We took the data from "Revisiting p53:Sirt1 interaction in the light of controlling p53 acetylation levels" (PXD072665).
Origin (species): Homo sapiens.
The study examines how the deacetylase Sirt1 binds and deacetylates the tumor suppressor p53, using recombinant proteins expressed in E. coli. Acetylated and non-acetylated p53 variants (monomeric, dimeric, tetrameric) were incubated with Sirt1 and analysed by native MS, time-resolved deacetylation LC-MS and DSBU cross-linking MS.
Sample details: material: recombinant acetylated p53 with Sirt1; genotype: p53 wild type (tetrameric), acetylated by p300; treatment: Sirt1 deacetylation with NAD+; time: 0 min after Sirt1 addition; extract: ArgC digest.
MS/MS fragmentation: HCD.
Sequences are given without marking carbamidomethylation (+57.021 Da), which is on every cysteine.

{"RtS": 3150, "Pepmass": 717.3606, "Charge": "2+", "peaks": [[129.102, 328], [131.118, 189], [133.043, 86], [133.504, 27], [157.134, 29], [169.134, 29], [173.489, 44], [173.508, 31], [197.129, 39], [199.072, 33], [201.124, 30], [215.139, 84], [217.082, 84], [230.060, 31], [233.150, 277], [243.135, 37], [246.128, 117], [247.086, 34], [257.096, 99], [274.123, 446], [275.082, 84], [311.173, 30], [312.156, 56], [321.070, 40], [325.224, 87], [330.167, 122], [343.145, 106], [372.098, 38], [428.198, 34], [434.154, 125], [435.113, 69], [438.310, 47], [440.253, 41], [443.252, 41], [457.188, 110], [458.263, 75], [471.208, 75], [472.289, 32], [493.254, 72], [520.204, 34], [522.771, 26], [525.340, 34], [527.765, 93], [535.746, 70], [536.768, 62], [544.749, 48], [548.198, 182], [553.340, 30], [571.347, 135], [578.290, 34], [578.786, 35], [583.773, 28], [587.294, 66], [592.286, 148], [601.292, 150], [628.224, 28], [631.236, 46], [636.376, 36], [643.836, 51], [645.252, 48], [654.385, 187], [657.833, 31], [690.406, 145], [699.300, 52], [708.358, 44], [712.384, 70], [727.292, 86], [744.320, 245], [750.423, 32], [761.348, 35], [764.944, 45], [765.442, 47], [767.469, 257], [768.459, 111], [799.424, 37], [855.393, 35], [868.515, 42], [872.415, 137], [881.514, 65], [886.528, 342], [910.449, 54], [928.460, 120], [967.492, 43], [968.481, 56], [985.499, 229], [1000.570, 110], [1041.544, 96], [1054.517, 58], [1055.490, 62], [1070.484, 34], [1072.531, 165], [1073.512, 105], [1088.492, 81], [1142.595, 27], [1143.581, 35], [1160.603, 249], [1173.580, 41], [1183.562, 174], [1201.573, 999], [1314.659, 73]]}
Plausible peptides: {"LCCNPVKLSEIT": "99%"}
Modifications: only the fixed ones; Chemical formula: C60H104N16O20S2; Theoretical neutral mass: 1432.7054 Da; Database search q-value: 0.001; Protein: NAD-dependent protein deacetylase sirtuin-1 (SIRT1, Q96EB6); Species: Homo sapiens; Termini: one end was not made by the enzyme
Ions assigned:
immonium C(cam) 133.043
int(PV-28) 169.134
int(PV) 197.129
int(SE-18) 199.072
int(LS) 201.124
y2-18 215.139
int(SE) 217.082
y2 233.150
int(EI) 243.135
a2 246.128
int(CN-28) 247.086
b2 274.123
int(CN) 275.082
int(NPV) 311.173
int(LSE-18) 312.156
int(CC) 321.070
int(PVK) 325.224
int(LSE) 330.167
b7-17^2 428.198
b3 434.154
int(CCN) 435.113
int(PVKL) 438.310
int(LSEI) 443.252
int(KLSE) 458.263
b8^2 493.254
a4 520.204
int(PVKLS) 525.340
b9-18^2 527.765
b9^2 536.768
b4 548.198
b10-18^2 592.286
b10^2 601.292
b5-17 628.224
b5 645.252
int(PVKLSE) 654.385
b11^2 657.833
y6 690.406
prec-18^2 708.358
b6-17 727.292
b6 744.320
b7-17 855.393
y8-18 868.515
b7 872.415
y8 886.528
b8-18 967.492
b8-17 968.481
b8 985.499
y9 1000.570
b9-18 1054.517
b9 1072.531
y10-18 1142.595
y10-17 1143.581
y10 1160.603
a10 1173.580
b10-18 1183.562
b10 1201.573
b11 1314.659